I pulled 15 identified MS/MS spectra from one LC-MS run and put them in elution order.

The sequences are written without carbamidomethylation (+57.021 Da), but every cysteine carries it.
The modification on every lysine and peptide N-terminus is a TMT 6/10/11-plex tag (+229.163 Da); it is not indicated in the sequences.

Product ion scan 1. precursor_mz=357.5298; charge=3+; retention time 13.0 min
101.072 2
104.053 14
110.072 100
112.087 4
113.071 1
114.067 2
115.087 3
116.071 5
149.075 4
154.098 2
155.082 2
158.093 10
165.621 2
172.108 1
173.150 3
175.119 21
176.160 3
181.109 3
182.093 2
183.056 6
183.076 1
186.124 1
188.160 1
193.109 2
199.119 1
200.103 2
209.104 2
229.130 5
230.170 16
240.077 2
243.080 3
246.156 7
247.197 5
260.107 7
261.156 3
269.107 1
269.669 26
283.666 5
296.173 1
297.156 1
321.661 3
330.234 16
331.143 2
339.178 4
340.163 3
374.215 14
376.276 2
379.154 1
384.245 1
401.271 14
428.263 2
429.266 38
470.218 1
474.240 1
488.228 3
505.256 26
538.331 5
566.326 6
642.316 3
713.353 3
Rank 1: QAHMQAR 0.99
Chemical formula: C41[13C]4H76N15[15N]O12S
Calculated monoisotopic mass: 1069.5654 Da
Peak labels:
  101.072 imm(Q)
  104.053 imm(M)
  110.072 imm(H)
  112.087 imm(R-NH3)
  158.093 y1-NH3
  172.108 internal-QA-CO
  175.119 y1
  181.109 internal-AH-CO
  200.103 internal-QA
  209.104 internal-AH
  229.130 y2-NH3
  230.170 tag ion
  246.156 y2
  260.107 internal-MQ
  269.107 internal-HM
  283.666 b3 2+
  321.661 y5 2+
  330.234 a1
  331.143 internal-MQA
  374.215 y3
  401.271 a2
  429.266 b2
  488.228 y4-NH3
  505.256 y4
  538.331 a3
  566.326 b3
  642.316 y5
  713.353 y6

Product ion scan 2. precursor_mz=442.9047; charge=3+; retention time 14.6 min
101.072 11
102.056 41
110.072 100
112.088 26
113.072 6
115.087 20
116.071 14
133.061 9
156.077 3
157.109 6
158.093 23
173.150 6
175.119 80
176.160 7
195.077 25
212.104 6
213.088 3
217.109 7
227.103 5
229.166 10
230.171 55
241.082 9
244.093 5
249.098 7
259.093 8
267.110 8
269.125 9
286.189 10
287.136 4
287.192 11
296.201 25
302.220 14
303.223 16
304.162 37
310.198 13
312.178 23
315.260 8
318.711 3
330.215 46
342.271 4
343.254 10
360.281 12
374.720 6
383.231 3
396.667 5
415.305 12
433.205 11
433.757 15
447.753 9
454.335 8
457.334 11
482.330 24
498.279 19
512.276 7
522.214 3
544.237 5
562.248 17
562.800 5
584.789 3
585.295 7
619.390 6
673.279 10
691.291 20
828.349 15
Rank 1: LRHEEEER 0.99
Chemical formula: C52[13C]4H92N17[15N]O19
Calculated monoisotopic mass: 1325.6891 Da
Peak labels:
  102.056 imm(E)
  110.072 imm(H)
  112.088 imm(R-NH3)
  157.109 y1-H2O
  158.093 y1-NH3
  175.119 y1
  217.109 y3 2+
  230.171 tag ion
  241.082 internal-EE-H2O
  249.098 internal-HE-H2O
  259.093 internal-EE
  267.110 internal-HE
  287.136 y2-NH3
  304.162 y2
  310.198 b3-NH3 2+
  315.260 a1
  318.711 b3 2+
  343.254 b1
  374.720 b4-NH3 2+
  383.231 b4 2+
  433.205 y3
  447.753 b5 2+
  482.330 b2-NH3
  512.276 b6 2+
  544.237 y4-H2O
  562.248 y4
  619.390 b3-NH3
  673.279 y5-H2O
  691.291 y5
  828.349 y6

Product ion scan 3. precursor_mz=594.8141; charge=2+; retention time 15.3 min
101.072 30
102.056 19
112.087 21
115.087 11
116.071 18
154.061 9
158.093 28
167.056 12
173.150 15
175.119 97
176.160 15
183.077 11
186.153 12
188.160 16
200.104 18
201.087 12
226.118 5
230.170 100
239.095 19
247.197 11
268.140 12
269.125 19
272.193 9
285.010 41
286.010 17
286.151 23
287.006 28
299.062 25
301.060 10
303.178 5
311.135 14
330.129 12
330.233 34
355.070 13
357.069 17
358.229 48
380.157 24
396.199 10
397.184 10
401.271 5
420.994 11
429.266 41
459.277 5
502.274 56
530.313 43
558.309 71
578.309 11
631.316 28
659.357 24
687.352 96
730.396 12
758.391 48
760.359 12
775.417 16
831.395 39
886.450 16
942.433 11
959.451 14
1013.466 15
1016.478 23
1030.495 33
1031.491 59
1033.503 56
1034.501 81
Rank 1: QAEEAQQR 0.99
Chemical formula: C45[13C]4H82N15[15N]O18
Calculated monoisotopic mass: 1187.6098 Da
Peak labels:
  101.072 imm(Q)
  102.056 imm(E)
  112.087 imm(R-NH3)
  158.093 y1-NH3
  175.119 y1
  183.077 internal-AE-H2O
  200.104 internal-AQ
  201.087 internal-AE
  230.170 tag ion
  286.151 y2-NH3
  303.178 y2
  330.129 internal-AEE
  330.233 a1
  358.229 b1
  401.271 a2
  429.266 b2
  502.274 y4
  530.313 a3
  558.309 b3
  631.316 y5
  659.357 a4
  687.352 b4
  730.396 a5
  758.391 b5
  760.359 y6
  831.395 y7
  886.450 b6

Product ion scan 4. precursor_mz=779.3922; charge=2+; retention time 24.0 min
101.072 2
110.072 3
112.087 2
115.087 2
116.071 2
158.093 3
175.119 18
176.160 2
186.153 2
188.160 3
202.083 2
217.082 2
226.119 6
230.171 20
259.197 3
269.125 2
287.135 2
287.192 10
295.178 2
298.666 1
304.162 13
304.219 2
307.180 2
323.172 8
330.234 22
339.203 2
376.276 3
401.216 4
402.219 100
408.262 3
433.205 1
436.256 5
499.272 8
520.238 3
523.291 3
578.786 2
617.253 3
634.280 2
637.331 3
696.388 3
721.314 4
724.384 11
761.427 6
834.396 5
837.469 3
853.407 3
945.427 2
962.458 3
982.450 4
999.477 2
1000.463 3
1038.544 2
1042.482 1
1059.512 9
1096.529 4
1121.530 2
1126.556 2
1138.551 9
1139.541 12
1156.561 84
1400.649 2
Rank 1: GDPPQLSNSEER 0.99
Chemical formula: C61[13C]4H105N18[15N]O25
Calculated monoisotopic mass: 1556.7634 Da
Peak labels:
  101.072 imm(Q)
  112.087 imm(R-NH3)
  158.093 y1-NH3
  175.119 y1
  202.083 internal-SN
  217.082 internal-SE
  226.119 internal-PQ
  230.171 tag ion
  259.197 a1
  287.135 y2-NH3
  287.192 b1
  304.162 y2
  323.172 internal-PPQ
  339.203 internal-PQL
  402.219 b2
  433.205 y3
  436.256 internal-PPQL
  499.272 b3
  520.238 y4
  523.291 internal-PPQLS
  578.786 y10 2+
  617.253 y5-NH3
  634.280 y5
  637.331 internal-PPQLSN
  696.388 a5
  721.314 y6
  724.384 b5
  834.396 y7
  837.469 b6
  945.427 y8-NH3
  962.458 y8
  1038.544 b8
  1042.482 y9-NH3
  1059.512 y9
  1138.551 y10-H2O
  1139.541 y10-NH3
  1156.561 y10

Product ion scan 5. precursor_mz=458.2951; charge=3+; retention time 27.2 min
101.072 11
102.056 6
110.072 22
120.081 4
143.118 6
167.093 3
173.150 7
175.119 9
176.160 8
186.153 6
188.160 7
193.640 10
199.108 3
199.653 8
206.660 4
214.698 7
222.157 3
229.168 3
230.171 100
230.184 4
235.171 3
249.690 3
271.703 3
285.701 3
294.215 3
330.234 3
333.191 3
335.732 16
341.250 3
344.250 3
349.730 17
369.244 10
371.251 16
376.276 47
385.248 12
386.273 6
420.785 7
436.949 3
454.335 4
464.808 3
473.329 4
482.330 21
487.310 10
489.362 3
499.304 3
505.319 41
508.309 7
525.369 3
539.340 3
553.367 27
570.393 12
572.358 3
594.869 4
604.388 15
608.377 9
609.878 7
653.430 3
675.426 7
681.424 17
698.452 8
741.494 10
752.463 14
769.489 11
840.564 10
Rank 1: RIAQAVEK 0.99
Chemical formula: C55[13C]8H111N15[15N]2O16
Calculated monoisotopic mass: 1371.8604 Da
Peak labels:
  101.072 imm(Q)
  102.056 imm(E)
  193.640 b1 2+
  230.171 tag ion
  285.701 b3 2+
  349.730 b4 2+
  376.276 y1
  385.248 b5 2+
  386.273 b1
  482.330 b2-NH3
  487.310 y2-H2O
  499.304 b7 2+
  505.319 y2
  553.367 b3-NH3
  570.393 b3
  604.388 y3
  675.426 y4
  681.424 b4-NH3
  698.452 b4
  741.494 a5
  752.463 b5-NH3
  769.489 b5

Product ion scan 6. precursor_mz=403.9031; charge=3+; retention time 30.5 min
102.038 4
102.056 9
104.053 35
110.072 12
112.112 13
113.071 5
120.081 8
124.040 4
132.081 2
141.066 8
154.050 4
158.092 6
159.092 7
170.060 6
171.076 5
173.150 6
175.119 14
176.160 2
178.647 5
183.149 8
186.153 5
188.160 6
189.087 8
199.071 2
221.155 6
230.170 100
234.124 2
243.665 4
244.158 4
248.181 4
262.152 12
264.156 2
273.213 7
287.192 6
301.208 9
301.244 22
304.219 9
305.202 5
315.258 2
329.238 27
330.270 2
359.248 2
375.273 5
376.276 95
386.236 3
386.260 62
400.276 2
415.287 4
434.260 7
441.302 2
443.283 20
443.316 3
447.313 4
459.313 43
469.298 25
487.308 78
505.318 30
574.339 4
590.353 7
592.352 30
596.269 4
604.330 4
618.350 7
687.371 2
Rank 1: VGTMSEK 0.99
Chemical formula: C46[13C]8H94N10[15N]2O16S
Calculated monoisotopic mass: 1208.6841 Da
Peak labels:
  102.056 imm(E)
  104.053 imm(M)
  230.170 tag ion
  244.158 y2-H2O 2+
  301.244 a1
  329.238 b1
  359.248 y1-NH3
  376.276 y1
  386.260 b2
  459.313 a3
  469.298 b3-H2O
  487.308 b3
  505.318 y2
  574.339 y3-H2O
  590.353 a4
  592.352 y3
  618.350 b4
  687.371 b5-H2O

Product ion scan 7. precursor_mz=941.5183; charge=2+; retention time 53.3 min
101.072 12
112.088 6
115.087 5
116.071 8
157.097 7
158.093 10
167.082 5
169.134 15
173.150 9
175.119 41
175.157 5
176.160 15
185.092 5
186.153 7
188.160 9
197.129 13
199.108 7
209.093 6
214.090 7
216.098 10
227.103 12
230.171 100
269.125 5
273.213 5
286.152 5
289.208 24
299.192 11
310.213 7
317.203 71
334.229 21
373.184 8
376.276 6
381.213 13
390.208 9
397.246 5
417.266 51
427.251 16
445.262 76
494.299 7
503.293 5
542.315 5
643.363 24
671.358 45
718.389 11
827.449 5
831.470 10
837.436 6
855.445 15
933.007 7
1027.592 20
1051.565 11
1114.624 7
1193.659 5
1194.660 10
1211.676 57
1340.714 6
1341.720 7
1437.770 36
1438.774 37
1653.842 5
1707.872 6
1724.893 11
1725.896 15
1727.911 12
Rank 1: SQPEPSPVLSQLSQR 0.99
Chemical formula: C78[13C]4H137N22[15N]O27
Calculated monoisotopic mass: 1881.0159 Da
Peak labels:
  101.072 imm(Q)
  112.088 imm(R-NH3)
  157.097 internal-PS-CO
  158.093 y1-NH3
  167.082 internal-PS-H2O
  169.134 internal-PV-CO
  175.119 y1
  185.092 internal-PS
  197.129 internal-PV
  199.108 internal-PE-CO
  209.093 internal-PE-H2O
  216.098 internal-SQ
  227.103 internal-PE
  230.171 tag ion
  286.152 y2-NH3
  289.208 a1
  310.213 internal-PVL
  317.203 b1
  373.184 y3-NH3
  381.213 internal-PSPV
  390.208 y3
  397.246 internal-SPVL
  417.266 a2
  427.251 b2-H2O
  445.262 b2
  494.299 internal-PSPVL
  503.293 y4
  542.315 b3
  643.363 a4
  671.358 b4
  718.389 y6
  827.449 a6
  831.470 y7
  837.436 b6-H2O
  855.445 b6
  933.007 precursor-NH3 2+
  1027.592 y9
  1051.565 b8
  1114.624 y10
  1193.659 y11-H2O
  1194.660 y11-NH3
  1211.676 y11
  1340.714 y12
  1341.720 y12 isotope
  1437.770 y13
  1438.774 y13 isotope

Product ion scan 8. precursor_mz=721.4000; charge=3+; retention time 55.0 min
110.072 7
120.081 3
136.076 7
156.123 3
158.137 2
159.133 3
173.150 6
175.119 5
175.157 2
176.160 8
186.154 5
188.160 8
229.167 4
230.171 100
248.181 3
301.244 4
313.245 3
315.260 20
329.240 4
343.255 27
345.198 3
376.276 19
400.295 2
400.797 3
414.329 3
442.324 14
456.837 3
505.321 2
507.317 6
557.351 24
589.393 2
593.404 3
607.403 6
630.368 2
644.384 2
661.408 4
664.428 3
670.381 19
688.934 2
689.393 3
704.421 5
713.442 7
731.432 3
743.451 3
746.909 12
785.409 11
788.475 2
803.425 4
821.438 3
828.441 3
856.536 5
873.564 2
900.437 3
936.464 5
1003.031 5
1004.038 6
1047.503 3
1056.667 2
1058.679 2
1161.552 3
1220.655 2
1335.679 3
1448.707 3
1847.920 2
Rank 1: LVDSKNFDDYMK 0.99
Chemical formula: C89[13C]12H159N18[15N]3O28S
Calculated monoisotopic mass: 2161.1698 Da
Peak labels:
  120.081 imm(F)
  136.076 imm(Y)
  230.171 tag ion
  315.260 a1
  343.255 b1
  376.276 y1
  414.329 a2
  442.324 b2
  507.317 y2
  557.351 b3
  644.384 b4
  670.381 y3
  689.393 b8 2+
  746.909 b9 2+
  785.409 y4
  803.425 y9 2+
  828.441 b10 2+
  900.437 y5
  1047.503 y6
  1161.552 y7

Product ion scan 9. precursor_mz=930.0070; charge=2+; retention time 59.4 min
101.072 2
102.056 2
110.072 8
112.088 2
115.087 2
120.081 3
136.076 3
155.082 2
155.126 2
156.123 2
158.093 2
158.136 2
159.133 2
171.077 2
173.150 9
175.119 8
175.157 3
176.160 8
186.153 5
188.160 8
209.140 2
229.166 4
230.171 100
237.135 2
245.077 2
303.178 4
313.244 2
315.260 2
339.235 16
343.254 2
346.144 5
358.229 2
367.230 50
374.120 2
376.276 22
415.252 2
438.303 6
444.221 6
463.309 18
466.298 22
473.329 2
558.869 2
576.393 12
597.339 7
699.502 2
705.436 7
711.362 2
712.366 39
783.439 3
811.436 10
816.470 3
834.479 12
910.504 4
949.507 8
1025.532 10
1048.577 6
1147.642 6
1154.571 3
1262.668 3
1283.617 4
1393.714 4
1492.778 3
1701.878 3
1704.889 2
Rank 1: HVMDVVDEELSK 0.99
Chemical formula: C75[13C]8H137N17[15N]2O26S
Calculated monoisotopic mass: 1857.9912 Da
Peak labels:
  102.056 imm(E)
  110.072 imm(H)
  230.171 tag ion
  245.077 internal-DE
  339.235 a1
  346.144 internal-VMD
  367.230 b1
  374.120 internal-DEE
  376.276 y1
  438.303 a2
  463.309 y2
  466.298 b2
  576.393 y3
  597.339 b3
  705.436 y4
  712.366 b4
  783.439 a5
  811.436 b5
  816.470 y5-H2O
  834.479 y5
  910.504 b6
  949.507 y6
  1025.532 b7
  1048.577 y7
  1147.642 y8
  1154.571 b8
  1262.668 y9
  1283.617 b9
  1393.714 y10
  1492.778 y11

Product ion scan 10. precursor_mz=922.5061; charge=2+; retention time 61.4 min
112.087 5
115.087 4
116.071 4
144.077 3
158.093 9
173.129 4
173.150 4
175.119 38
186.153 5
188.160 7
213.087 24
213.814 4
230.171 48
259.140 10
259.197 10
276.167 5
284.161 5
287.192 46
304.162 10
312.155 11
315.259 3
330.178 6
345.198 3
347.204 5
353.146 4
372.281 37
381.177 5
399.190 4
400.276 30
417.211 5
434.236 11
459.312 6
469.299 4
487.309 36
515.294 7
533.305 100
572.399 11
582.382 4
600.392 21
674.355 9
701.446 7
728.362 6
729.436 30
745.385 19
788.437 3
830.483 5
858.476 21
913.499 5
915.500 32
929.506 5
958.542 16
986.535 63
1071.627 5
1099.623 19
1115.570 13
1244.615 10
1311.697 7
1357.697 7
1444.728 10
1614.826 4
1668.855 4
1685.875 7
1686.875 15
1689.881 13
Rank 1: GISLEEGALPDVSATR 0.99
Chemical formula: C76[13C]4H135N20[15N]O28
Calculated monoisotopic mass: 1842.9890 Da
Peak labels:
  112.087 imm(R-NH3)
  158.093 y1-NH3
  175.119 y1
  213.087 internal-PD
  230.171 tag ion
  259.140 y2-NH3
  259.197 a1
  276.167 y2
  287.192 b1
  312.155 internal-PDV
  330.178 y3-NH3
  347.204 y3
  372.281 a2
  399.190 internal-PDVS
  400.276 b2
  417.211 y4-NH3
  434.236 y4
  459.312 a3
  469.299 b3-H2O
  487.309 b3
  515.294 y5-H2O
  533.305 y5
  572.399 a4
  582.382 b4-H2O
  600.392 b4
  728.362 y7-NH3
  729.436 b5
  745.385 y7
  830.483 a6
  858.476 b6
  913.499 precursor-H2O 2+
  915.500 b7
  929.506 y9
  958.542 a8
  986.535 b8
  1071.627 a9
  1099.623 b9
  1115.570 y11
  1244.615 y12
  1311.697 b11
  1357.697 y13
  1444.728 y14

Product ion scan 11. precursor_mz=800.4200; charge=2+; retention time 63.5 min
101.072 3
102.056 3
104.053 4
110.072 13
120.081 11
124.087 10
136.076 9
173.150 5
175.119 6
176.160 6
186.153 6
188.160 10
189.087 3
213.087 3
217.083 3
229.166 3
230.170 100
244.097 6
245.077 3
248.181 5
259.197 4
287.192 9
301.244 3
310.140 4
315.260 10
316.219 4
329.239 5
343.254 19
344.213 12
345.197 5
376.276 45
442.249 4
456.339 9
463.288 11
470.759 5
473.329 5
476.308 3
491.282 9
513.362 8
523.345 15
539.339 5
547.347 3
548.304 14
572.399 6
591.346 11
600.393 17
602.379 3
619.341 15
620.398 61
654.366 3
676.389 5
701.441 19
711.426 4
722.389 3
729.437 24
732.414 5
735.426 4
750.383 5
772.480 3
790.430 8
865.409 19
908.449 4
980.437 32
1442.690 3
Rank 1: GGFGAMDDPFK 0.99
Chemical formula: C67[13C]8H112N14[15N]2O20S
Calculated monoisotopic mass: 1598.8169 Da
Peak labels:
  104.053 imm(M)
  120.081 imm(F)
  213.087 internal-DP
  230.170 tag ion
  259.197 a1
  287.192 b1
  316.219 a2
  344.213 b2
  376.276 y1
  463.288 a3
  491.282 b3
  523.345 y2
  548.304 b4
  591.346 a5
  619.341 b5
  620.398 y3
  722.389 a6
  735.426 y4
  750.383 b6
  865.409 b7
  980.437 b8

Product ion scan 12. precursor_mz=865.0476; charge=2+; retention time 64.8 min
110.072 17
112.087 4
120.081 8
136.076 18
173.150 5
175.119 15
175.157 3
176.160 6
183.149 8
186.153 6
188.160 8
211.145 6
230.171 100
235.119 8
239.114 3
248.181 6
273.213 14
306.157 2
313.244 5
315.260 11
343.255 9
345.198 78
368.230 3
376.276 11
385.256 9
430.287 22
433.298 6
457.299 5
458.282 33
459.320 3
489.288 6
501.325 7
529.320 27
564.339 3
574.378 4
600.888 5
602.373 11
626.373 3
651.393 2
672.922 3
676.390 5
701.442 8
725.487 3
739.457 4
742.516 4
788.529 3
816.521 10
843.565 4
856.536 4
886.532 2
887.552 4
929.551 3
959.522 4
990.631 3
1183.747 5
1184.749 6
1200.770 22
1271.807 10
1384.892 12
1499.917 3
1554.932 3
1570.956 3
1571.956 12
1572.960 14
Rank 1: DIAPLFTKPLR 0.99
Chemical formula: C76[13C]8H139N17[15N]2O19
Calculated monoisotopic mass: 1728.0704 Da
Peak labels:
  112.087 imm(R-NH3)
  120.081 imm(F)
  175.119 y1
  183.149 internal-PL-CO
  211.145 internal-PL
  230.171 tag ion
  345.198 b1
  368.230 y3-NH3
  385.256 y3
  430.287 a2
  458.282 b2
  501.325 a3
  529.320 b3
  600.888 y8 2+
  626.373 b4
  672.922 b8 2+
  725.487 y4-NH3
  739.457 b5
  742.516 y4
  816.521 internal-PLFTK
  843.565 y5
  856.536 precursor-NH3 2+
  886.532 b6
  990.631 y6
  1183.747 y8-NH3
  1184.749 y8-NH3 isotope
  1200.770 y8
  1271.807 y9
  1384.892 y10

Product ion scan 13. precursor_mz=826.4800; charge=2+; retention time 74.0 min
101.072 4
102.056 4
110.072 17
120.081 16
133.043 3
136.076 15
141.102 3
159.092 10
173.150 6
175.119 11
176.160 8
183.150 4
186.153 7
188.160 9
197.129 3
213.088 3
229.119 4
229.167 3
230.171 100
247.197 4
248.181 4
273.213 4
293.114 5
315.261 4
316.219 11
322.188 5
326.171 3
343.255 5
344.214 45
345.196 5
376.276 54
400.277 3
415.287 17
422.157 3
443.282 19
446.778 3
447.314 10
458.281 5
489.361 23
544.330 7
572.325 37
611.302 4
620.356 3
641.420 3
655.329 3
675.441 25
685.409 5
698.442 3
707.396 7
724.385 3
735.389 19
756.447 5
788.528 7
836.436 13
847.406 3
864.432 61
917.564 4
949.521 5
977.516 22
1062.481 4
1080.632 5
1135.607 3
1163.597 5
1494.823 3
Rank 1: NVEYEIWLK 0.99
Chemical formula: C73[13C]8H124N14[15N]2O20
Calculated monoisotopic mass: 1650.9387 Da
Peak labels:
  102.056 imm(E)
  136.076 imm(Y)
  159.092 imm(W)
  229.119 internal-VE
  230.171 tag ion
  293.114 internal-EY
  316.219 a1
  344.214 b1
  376.276 y1
  415.287 a2
  422.157 internal-EYE
  443.282 b2
  489.361 y2
  544.330 a3
  572.325 b3
  675.441 y3
  707.396 a4
  735.389 b4
  788.528 y4
  836.436 a5
  847.406 b5-NH3
  864.432 b5
  917.564 y5
  949.521 a6
  977.516 b6
  1080.632 y6
  1135.607 a7
  1163.597 b7

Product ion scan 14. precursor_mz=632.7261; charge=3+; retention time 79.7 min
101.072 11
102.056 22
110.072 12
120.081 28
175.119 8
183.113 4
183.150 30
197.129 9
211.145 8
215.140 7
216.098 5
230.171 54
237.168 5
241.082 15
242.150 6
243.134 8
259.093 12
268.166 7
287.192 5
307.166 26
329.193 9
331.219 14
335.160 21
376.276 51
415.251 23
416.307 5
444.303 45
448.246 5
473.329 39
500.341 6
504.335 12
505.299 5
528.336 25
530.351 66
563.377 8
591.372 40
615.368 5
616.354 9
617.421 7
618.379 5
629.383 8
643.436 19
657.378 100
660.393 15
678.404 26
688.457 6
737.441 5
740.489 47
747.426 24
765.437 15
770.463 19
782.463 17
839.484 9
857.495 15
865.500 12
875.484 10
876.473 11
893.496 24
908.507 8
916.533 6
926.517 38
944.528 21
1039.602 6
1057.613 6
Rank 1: GQLEISSLVPLGPK 0.99
Chemical formula: C81[13C]8H152N18[15N]2O24
Calculated monoisotopic mass: 1895.1497 Da
Peak labels:
  101.072 imm(Q)
  102.056 imm(E)
  183.150 internal-PL-CO
  197.129 internal-VP
  211.145 internal-PL
  215.140 internal-LE-CO
  230.171 tag ion
  237.168 y2 2+
  242.150 internal-QL
  243.134 internal-LE
  268.166 internal-PLG
  287.192 b1
  376.276 y1
  415.251 b2
  473.329 y2
  500.341 a3
  528.336 b3
  530.351 y3
  629.383 a4
  643.436 y4
  657.378 b4
  740.489 y5
  770.463 b5
  839.484 b6-H2O
  857.495 b6
  916.533 a7
  926.517 b7-H2O
  944.528 b7
  1039.602 b8-H2O
  1057.613 b8

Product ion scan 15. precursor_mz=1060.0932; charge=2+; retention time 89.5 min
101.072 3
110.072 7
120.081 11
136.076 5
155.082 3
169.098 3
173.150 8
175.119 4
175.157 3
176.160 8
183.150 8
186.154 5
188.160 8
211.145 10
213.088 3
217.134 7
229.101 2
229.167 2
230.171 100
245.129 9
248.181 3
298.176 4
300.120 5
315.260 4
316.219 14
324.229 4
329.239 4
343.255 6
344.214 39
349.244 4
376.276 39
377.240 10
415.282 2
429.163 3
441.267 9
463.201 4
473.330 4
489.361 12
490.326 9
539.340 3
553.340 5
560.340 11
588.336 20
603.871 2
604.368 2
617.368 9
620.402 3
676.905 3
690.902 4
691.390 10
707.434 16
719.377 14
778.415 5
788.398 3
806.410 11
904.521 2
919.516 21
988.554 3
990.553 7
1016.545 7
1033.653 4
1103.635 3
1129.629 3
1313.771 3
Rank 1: NPFMSPLLAPDSMLK 0.99
Chemical formula: C91[13C]8H161N19[15N]2O25S2
Calculated monoisotopic mass: 2118.1623 Da
Peak labels:
  120.081 imm(F)
  169.098 internal-AP
  183.150 internal-PL-CO
  211.145 internal-PL
  213.088 internal-PD
  217.134 internal-PF-CO
  230.171 tag ion
  245.129 internal-PF
  298.176 internal-SPL
  300.120 internal-PDS
  316.219 a1
  324.229 internal-PLL
  344.214 b1
  376.276 y1
  441.267 b2
  463.201 internal-PFMS
  489.361 y2
  560.340 a3
  588.336 b3
  620.402 y3
  707.434 y4
  719.377 b4
  778.415 a5
  788.398 b5-H2O
  806.410 b5
  919.516 y6
  988.554 a7
  990.553 y7
  1016.545 b7
  1103.635 y8
  1129.629 b8
  1313.771 y10

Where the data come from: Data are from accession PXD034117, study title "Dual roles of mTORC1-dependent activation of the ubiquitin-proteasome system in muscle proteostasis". Species of origin: Mus musculus. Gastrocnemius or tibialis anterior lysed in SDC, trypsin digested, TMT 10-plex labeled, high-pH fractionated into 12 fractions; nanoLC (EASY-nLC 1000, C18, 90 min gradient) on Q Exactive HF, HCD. Conditions of this sample: material: skeletal muscle. Proteins were digested with trypsin. The instrument used was Q Exactive HF.